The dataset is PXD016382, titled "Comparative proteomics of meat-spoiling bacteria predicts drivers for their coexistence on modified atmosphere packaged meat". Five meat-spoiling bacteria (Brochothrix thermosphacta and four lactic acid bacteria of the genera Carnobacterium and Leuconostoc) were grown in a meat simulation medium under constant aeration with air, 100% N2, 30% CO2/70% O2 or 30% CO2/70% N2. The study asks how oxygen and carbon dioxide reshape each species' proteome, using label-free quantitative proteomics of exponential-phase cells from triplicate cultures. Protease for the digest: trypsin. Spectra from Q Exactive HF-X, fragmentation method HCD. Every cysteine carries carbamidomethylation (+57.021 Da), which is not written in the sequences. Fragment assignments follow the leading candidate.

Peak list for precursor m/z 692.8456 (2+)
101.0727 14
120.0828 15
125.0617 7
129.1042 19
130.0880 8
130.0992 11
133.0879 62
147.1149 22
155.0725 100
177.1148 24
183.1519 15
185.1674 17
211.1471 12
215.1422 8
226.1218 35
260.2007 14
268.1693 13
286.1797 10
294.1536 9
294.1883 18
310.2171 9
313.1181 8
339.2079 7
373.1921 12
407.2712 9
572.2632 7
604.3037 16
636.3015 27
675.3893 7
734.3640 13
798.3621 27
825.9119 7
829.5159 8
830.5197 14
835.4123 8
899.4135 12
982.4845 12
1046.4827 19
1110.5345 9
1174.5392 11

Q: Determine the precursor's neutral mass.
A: Evaluating 2 × (m/z − 1.00728) gives 1383.677 Da.

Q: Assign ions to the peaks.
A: y1+ +K (147.1149), y2+ +M[Oxidation] (294.1536), y4+ +MF (572.2632), y6+ +PE (798.3621), y7+ +T (899.4135), y8+ +F (1046.4827), y9+ +Q (1174.5392), y10++ +P (636.3015), b2+ +LP (211.1471), b3+ +Q (339.2079), y1-H2O+ (129.1042), y1-NH3+ (130.0880), y6-CH4SO+ (734.3640), y7-CH4SO+ (835.4123), y8-CH4SO+ (982.4845), y10-CH4SO++ (604.3037), a2+ (183.1519), PQF internal (373.1921), imm(Q) (101.0727), imm(F) (120.0828)

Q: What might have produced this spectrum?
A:
1. LPQFTPEMFM[Oxidation]K	highly likely
2. LPQFTPEM[Oxidation]FMK	less likely
The site of the modification is ambiguous.

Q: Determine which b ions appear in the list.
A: b2 and b3.

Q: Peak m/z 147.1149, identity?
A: Peak at m/z 147.1149, assigned y1+: the last residue (K), charge 1+.

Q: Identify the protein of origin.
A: Peptide chain release factor 3 (prfC, A0AAW8RD21, Carnobacterium divergens), residues 391 to 401; number of other genes with the same peptide: 1.

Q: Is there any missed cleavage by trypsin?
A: It has none.